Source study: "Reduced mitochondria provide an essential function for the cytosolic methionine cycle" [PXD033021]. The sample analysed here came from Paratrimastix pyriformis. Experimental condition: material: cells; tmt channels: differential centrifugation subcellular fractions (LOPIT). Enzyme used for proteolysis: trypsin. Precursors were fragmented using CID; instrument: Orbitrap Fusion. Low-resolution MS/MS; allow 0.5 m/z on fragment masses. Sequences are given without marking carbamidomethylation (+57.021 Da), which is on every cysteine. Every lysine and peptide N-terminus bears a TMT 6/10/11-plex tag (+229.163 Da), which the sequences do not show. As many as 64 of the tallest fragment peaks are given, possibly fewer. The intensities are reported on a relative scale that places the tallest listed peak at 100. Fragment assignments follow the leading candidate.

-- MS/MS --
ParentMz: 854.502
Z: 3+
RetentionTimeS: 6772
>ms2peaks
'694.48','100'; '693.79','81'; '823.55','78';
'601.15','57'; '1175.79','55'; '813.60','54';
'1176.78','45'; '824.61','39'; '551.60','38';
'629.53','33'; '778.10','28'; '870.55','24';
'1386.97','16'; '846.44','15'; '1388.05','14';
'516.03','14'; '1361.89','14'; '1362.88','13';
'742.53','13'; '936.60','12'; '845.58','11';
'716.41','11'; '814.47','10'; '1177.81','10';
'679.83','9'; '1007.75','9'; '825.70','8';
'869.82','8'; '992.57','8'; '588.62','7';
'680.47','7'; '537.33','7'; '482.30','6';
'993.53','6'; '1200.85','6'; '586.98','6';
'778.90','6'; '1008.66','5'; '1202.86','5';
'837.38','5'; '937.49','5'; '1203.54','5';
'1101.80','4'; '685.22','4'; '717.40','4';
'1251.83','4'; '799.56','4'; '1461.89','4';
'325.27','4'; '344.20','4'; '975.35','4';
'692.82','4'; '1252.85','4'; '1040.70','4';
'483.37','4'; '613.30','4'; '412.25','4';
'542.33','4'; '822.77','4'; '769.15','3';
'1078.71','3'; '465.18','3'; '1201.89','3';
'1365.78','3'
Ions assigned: y4 482.30; b6^2 516.03; b7^2 551.60; y11^2 588.62; b8^2 601.15; y5 613.30; b9^2 629.53; b10^2 693.79; b11^2 742.53; b12-H2O^2 769.15; b12^2 778.10; b13^2 813.60; y7 823.55; y7 iso1 824.61; y17^2 845.58; y8 936.60; y8 iso1 937.49; b16^2 975.35; y9 1007.75; y9 iso1 1008.66; b17^2 1040.70; y10 1078.71; b7 1101.80; y11 1175.79; y11 iso1 1176.78; b8 1200.85; b8 iso1 1201.89; y13 1361.89; y13 iso1 1362.88; b10 1386.97; b10 iso1 1388.05
Peptide matches:
- KSPTGTAVGEPAAIPIMPLPR 99%
Molecular formula: C110[13C]8H199N27[15N]2O31S
Theoretical neutral mass: 2560.4817 Da
Matched intensity: 69%
Bonds covered: 12 of 20
Observed mass: 2560.484 Da